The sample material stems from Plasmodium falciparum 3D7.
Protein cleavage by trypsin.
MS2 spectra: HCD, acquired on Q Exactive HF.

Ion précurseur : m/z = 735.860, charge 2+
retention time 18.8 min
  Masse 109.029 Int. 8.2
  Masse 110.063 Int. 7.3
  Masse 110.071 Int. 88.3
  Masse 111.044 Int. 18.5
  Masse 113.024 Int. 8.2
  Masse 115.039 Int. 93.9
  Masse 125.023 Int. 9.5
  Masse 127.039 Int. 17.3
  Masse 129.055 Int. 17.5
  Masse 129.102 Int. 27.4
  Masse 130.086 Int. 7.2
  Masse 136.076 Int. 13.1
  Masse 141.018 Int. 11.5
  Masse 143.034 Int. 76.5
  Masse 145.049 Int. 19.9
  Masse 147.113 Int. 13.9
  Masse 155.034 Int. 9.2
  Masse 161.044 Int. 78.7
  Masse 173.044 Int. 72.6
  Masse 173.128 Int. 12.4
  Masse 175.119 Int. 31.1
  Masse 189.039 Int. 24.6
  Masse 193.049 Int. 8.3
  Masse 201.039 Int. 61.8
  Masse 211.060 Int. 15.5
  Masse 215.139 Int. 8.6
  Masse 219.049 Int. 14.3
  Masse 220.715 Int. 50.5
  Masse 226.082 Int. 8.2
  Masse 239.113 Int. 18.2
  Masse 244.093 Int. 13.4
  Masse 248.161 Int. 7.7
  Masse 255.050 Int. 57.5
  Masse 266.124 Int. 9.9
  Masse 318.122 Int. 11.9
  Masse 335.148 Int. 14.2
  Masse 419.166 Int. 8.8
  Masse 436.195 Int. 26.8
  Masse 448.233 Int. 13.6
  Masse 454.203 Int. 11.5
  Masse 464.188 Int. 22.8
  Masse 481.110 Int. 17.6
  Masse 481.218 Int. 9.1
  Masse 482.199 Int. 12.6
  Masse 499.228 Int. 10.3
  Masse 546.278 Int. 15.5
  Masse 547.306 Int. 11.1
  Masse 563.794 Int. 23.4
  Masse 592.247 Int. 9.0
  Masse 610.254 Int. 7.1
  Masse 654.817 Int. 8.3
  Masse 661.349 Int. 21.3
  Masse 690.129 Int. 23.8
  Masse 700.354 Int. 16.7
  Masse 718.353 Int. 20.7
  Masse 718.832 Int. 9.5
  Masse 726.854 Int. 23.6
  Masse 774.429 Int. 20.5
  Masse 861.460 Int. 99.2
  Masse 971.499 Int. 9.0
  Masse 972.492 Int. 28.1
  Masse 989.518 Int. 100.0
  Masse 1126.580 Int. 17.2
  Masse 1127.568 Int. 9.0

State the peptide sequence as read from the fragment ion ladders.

The precursor ion at m/z 735.860 carries charge 2+, so its neutral mass is 1469.705 Da.

y ions: C-terminus first, starting mass water plus a proton (19.018):
y1 175.119: +156.101 = R
y2 335.148: +160.029 = C(+57.02)
y3 448.233: +113.085 = L/I
y4 547.306: +99.073 = V
y5 661.349: +114.043 = N
y6 774.429: +113.080 = L/I
y7 861.460: +87.031 = S
y8 989.518: +128.058 = Q
y9 1126.580: +137.062 = H
From the final y ion to the whole peptide (MH+): 344.13 = residues not identified by this step

b series, reading in from the N-terminus, initial value a proton (1.007):
b2 244.093: +243.086 = a gap, perhaps D + Q, or E + N, or G + W
b4 482.199: +238.106 = a gap, perhaps H + T
b5 610.254: +128.055 = Q

b 244.093 plus y 1126.580 differs from the neutral mass plus two protons by 101.05 = T

Reading, N- to C-terminus: (243.086 Da)THQSLNVLC(+57.02)R (unresolved stretches are given as masses). L = Leu or Ile.

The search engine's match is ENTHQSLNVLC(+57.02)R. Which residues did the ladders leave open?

- EN: calculated 243.086, observed 243.086
Whole peptide: calculated 1469.705 Da, measured 1469.705.

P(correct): 0.99
Explained peaks: y1 +R (175.119), y2 +C(+57.02) (335.148), y3 +L (448.233), y4 +V (547.306), y5 +N (661.349), y6 +L (774.429), y7 +S (861.460), y8 +Q (989.518), y9 +H (1126.580), y9++ (563.794), b2 +EN (244.093), b4 +TH (482.199), b5 +Q (610.254), y2-NH3 (318.122), y8-NH3 (972.492), b2-H2O (226.082), b4-H2O (464.188), b5-H2O (592.247), b8-NH3++ (454.203), prec-H2O++ (726.854), internal NTHQ (481.218), H immonium (110.071)